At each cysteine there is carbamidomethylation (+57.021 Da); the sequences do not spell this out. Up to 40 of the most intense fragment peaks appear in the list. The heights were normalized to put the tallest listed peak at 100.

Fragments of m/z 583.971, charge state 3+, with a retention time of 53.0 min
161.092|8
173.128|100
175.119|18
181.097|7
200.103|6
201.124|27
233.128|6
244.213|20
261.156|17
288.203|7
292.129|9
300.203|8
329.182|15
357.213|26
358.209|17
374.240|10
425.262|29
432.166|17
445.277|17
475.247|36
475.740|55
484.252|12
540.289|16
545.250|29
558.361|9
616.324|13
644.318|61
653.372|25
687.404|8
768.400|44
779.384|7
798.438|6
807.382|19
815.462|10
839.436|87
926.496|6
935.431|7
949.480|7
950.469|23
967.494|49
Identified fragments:
261.16	y2
374.24	y3
445.28	y4
558.36	y5
687.40	y6
815.46	y7
432.17	b3
545.25	b4
644.32	b5
807.38	b6
357.21	y3-NH3
798.44	y7-NH3
926.50	y8-NH3
616.32	a5
779.38	a6
Sequence: RCDLVYQQEIALNK (99%)
Modified residues: only the fixed ones
Molecular formula: C75H124N22O24S
Monoisotopic mass: 1748.8880 Da
Share of listed intensity explained: 29%
Taxon: Entamoeba histolytica
Residues whose order the peaks leave open: R1-D3, N13-K14
Likely also present: SLQADLDHLR (2+, m/z 584.31): y1 175.12, b2 201.12, y2 288.20, b3 329.18, y3 425.26, y4 540.29, y5 653.37, y6 768.40, y7 839.44, y8 967.49

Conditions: The sample derives from Entamoeba histolytica HM-1:IMSS. Experimental condition: strain: HM-1:IMSS; material: trophozoites; genotype: empty vector (pEhEx-HA mock); treatment: DSP crosslinking; medium: BIS medium; extract: anti-HA co-immunoprecipitation eluate. The protease used was trypsin. Recorded on Orbitrap Fusion Lumos.